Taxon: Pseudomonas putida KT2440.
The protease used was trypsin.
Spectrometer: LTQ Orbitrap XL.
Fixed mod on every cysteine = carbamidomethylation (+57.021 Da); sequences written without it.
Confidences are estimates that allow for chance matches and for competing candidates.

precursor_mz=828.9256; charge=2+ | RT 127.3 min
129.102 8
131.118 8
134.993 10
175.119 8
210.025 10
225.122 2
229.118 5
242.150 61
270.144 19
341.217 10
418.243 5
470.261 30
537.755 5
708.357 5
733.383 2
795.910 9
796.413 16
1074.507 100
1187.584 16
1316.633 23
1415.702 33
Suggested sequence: IQVELPEDISDKDR (secure, 99%)
PTMs: none
Calculated mass: 1655.8366 Da
Precursor mass error: +0.0 ppm
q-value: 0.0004
Protein: Cofactor of beta-methylthiolation of ribosomal protein S12 (ycaO, Q88GU7)
Position in protein: 89-102
Neutral mass: 1655.837 Da
Matched peaks:
* 175.119 = y1
* 225.122 = b2-NH3
* 229.118 = int(VE)
* 242.150 = b2
* 341.217 = b3
* 418.243 = y3
* 470.261 = b4
* 537.755 = y9++
* 708.357 = y12++
* 733.383 = y6
* 1074.507 = y9
* 1187.584 = y10
* 1316.633 = y11
* 1415.702 = y12